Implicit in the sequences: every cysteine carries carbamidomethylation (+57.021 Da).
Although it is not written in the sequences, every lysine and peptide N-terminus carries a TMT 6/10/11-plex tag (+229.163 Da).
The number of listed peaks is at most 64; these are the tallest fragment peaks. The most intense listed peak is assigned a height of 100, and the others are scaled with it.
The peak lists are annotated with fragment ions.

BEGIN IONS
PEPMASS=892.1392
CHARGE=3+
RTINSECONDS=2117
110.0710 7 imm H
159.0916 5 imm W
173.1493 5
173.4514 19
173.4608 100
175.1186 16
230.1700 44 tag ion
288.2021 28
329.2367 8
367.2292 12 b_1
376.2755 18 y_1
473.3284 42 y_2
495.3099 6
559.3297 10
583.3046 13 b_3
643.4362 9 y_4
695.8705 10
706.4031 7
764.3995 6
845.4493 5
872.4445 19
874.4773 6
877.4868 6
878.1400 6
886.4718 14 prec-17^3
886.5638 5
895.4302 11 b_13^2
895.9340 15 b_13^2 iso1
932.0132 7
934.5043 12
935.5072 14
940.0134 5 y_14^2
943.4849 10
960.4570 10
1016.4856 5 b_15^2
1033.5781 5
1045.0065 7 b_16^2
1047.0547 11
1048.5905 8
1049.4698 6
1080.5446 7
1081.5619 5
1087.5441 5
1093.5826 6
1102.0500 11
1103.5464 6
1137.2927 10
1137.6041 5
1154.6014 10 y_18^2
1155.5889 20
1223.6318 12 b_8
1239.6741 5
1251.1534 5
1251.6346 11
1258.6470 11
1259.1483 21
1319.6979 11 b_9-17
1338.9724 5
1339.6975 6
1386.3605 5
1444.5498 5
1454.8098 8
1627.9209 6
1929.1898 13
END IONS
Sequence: HTDNVIQWLNAMDEIGLPK and a sodium ion in place of a proton (+21.982 Da), position not fixed by the fragments 90%
Source protein: Ras GTPase-activating-like protein IQGAP1 (IQGAP1, P46940); Protein positions: 112-130; Species: Homo sapiens; Observed mass: 2673.396 Da

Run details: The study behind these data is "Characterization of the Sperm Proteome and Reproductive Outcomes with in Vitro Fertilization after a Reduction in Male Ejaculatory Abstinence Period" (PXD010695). Derived from Homo sapiens. Experimental condition: material: sperm from semen; clinical group: normal. Protease used: trypsin. Spectra were acquired by HCD fragmentation; the instrument was Orbitrap Fusion.